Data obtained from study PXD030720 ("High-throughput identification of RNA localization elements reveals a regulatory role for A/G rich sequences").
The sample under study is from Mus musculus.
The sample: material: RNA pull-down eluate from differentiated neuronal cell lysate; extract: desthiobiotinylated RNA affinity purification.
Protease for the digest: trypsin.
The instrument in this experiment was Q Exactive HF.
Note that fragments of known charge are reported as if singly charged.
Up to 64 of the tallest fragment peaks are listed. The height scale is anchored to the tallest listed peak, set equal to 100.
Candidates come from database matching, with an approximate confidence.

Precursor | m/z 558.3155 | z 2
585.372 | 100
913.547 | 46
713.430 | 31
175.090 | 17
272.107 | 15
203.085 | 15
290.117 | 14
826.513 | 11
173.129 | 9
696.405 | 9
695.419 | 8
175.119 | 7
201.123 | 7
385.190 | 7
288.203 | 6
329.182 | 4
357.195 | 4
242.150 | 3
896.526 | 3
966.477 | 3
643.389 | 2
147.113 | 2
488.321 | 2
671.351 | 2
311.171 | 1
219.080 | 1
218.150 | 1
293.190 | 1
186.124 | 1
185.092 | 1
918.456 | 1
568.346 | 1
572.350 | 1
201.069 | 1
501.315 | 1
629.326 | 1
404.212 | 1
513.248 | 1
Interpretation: AMSLQPSILR
Chance of being right: 0.99
Modifications: none | Molecular formula: C48H86N14O14S | Matched intensity: 94% | Cleavages seen: 7 of 9 | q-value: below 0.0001
Identified fragments: 173.13 internal SL-28, 175.09 a2, 175.12 y1, 185.09 internal PS, 201.07 internal MS-18, 201.12 internal SL, 203.09 b2, 219.08 internal MS, 242.15 internal LQ, 272.11 b3-18, 288.20 y2, 290.12 b3, 293.19 y5^2+, 311.17 internal SLQ-18, 329.18 internal SLQ, 385.19 b4-18, 488.32 y4, 513.25 b5-18, 568.35 y5-17, 585.37 y5, 695.42 y6-18, 696.41 y6-17, 713.43 y6, 826.51 y7, 896.53 y8-17, 913.55 y8